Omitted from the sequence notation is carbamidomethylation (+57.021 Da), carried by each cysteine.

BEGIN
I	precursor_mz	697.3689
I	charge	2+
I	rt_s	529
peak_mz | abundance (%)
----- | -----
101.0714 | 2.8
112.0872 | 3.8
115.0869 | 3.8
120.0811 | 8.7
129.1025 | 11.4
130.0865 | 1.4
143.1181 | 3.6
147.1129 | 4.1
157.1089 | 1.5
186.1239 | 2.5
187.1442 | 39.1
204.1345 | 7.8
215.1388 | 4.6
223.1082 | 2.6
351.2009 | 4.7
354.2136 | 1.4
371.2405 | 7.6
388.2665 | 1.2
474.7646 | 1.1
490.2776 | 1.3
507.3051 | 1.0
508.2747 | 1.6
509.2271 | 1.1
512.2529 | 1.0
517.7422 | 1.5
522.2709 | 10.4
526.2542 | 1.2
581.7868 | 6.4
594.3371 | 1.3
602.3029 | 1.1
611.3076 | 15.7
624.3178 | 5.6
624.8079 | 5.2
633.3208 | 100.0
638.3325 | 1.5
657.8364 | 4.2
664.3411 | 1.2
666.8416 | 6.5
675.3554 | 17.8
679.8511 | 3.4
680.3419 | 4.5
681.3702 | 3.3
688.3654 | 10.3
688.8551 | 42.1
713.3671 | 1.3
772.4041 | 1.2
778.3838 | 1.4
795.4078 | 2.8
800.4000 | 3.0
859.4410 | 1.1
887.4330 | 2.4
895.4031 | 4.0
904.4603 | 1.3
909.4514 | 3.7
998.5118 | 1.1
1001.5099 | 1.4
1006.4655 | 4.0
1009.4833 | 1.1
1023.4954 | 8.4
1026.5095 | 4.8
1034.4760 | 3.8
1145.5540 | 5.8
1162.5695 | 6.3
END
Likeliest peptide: TIRNNNSSRFGK 0.99
Mods: none
Elemental formula: C57H96N22O19
Monoisotopic mass: 1392.7222 Da
Error: +0.7 ppm
Share of listed intensity explained: 53%
Bond coverage: 10 of 11
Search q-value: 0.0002
Protein: Unconventional myosin-Ia (Myo1a, O88329)
Protein's organism: Mus musculus
Neutral mass: 1392.723 Da
Explained peaks: parent-NH3++ at 688.8551; a2 at 187.1442; y1-H2O at 129.1025; b9++ at 522.2709; parent-H2O++ at 688.3654; imm(F) at 120.0811; y9 at 1023.4954; y2 at 204.1345; b3 at 371.2405; y10-NH3++ at 581.7868; y10-NH3 at 1162.5695; b11++ at 624.3178; b9-NH3 at 1026.5095; y3 at 351.2009; b2 at 215.1388; y1 at 147.1129; y9-NH3 at 1006.4655; imm(R-NH3) at 112.0872; y8 at 909.4514; y6 at 681.3702; b7 at 800.4000; y7 at 795.4078; y2-H2O at 186.1239; b8 at 887.4330; y11-NH3++ at 638.3325; y1-NH3 at 130.0865; b3-NH3 at 354.2136; y7-NH3 at 778.3838; y5 at 594.3371; y4-NH3 at 490.2776; b6 at 713.3671; a7 at 772.4041; y6-NH3 at 664.3411; a8 at 859.4410; y9++ at 512.2529; y4 at 507.3051

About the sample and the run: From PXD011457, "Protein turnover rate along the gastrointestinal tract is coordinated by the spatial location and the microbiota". This one is from Mus musculus. Sample details: fraction: SAX fraction pH 11. The digest was prepared with trypsin. Fragmentation by HCD.